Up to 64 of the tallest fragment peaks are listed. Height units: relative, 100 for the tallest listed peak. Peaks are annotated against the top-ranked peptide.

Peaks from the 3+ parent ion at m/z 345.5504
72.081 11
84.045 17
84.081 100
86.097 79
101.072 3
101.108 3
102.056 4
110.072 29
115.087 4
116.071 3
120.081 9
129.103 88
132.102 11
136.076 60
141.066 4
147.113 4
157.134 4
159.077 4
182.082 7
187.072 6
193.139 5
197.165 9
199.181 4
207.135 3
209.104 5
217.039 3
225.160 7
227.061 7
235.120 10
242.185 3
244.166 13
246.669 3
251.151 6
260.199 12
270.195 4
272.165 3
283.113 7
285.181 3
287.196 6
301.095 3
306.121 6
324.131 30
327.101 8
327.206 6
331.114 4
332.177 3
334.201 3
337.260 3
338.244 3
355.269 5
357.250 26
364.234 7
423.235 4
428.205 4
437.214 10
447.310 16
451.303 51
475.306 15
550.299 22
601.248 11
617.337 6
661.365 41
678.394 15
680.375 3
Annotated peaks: imm K-NH3 84.081, imm L/I 86.097, a1 101.108, imm H 110.072, y1 132.102, b2-NH3 225.160, b2 242.185, b4^2+ 246.669, y2 260.199, y5^2+ 272.165, int. HAD 324.131, y6-NH3^2+ 332.177, b3-H2O 337.260, b3-NH3 338.244, b3 355.269, y3 357.250, int. LIH 364.234, int. IHAD 437.214, b4-NH3 475.306, b6-NH3 661.365, b6 678.394, y6 680.375
Proposed sequence: KLIHADPKL
Assignment confidence: firm
Modifications: none | Formula: C48H83N13O12 | Explained intensity: 47% | Bonds covered: 6 of 8 | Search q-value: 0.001 | Precursor neutral mass: 1033.629 Da

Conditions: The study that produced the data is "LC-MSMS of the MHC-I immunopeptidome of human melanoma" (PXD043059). The biological material was derived from Homo sapiens. Sample conditions: extract: MHC class I immunoprecipitated peptides. No enzymatic digestion preceded the measurement of these peptides. MS used: orbitrap.